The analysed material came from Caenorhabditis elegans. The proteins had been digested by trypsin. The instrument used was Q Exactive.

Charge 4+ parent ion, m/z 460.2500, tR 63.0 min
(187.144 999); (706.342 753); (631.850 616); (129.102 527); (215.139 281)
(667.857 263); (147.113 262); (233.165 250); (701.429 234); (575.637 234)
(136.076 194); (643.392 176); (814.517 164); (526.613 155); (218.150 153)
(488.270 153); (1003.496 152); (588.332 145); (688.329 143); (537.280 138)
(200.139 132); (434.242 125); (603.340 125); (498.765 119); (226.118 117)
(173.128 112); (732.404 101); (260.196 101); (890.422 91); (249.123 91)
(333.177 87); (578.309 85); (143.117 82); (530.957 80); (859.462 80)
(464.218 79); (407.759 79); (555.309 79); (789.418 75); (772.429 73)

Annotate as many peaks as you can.
129.102 = y1-H2O+ | 136.076 = imm Y | 147.113 = y1+ | 233.165 = a2+ | 260.196 = y2+ | 407.759 = y7++ | 488.270 = y13+++ | 526.613 = y14+++ | 575.637 = y15+++ | 603.340 = y11++ | 667.857 = y12++ | 701.429 = y6+ | 789.418 = y14++ | 814.517 = y7+

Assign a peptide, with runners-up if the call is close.
LFDKEGNGYISRPTLK [99%]

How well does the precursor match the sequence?
The error is -1.4 ppm relative to the theoretical m/z of 460.2506.